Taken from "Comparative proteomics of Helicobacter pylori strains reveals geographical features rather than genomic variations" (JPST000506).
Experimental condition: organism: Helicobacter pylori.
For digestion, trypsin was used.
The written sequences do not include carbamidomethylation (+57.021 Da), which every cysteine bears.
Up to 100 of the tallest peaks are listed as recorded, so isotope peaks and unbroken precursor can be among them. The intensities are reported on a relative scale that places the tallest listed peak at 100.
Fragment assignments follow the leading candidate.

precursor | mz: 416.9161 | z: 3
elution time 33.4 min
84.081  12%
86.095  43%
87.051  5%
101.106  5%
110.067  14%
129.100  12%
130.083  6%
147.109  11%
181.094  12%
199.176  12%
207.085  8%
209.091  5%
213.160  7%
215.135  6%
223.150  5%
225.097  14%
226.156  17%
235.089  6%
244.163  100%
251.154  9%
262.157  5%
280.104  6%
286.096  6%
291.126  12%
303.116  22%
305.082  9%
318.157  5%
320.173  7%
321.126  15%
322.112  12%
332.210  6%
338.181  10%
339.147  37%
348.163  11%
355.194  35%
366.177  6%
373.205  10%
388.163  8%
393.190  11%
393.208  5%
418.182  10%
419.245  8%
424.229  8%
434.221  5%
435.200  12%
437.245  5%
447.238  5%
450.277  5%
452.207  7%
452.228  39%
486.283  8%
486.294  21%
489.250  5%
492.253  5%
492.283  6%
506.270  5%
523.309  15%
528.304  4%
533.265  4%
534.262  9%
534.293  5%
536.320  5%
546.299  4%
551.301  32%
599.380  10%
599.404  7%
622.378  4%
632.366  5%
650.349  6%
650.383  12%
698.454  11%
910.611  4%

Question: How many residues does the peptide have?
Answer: The peptide has 11 residues.

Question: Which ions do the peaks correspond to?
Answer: 147.109: y1, 244.163: y2, 373.205: y3, 486.294: y4, 599.380: y5, 698.454: y6, 910.611: y8, 339.147: b3, 452.228: b4, 551.301: b5, 650.349: b6, 129.100: y1-H2O, 130.083: y1-NH3, 226.156: y2-H2O, 355.194: y3-H2O, 321.126: b3-H2O, 322.112: b3-NH3, 434.221: b4-H2O, 435.200: b4-NH3, 533.265: b5-H2O, 534.262: b5-NH3, 632.366: b6-H2O, 424.229: a4, 523.309: a5, 622.378: a6, 207.085: int SH-H2O, 213.160: int LV, 225.097: int SH, 251.154: int HL, 320.173: int SHL-H2O, 338.181: int SHL, 84.081: imm. K-NH3, 86.095: imm. L/I, 101.106: imm. K

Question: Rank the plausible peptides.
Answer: NSHLVVLIEPK - confident

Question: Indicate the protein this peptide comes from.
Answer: Neuraminyllactose-binding hemagglutinin (BB406_06005, A0A2A6YJI0, Helicobacter pylori), residues 56 to 66; the same sequence is also encoded elsewhere (other genes: 4).

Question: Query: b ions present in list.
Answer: b3, b4, b5 and b6.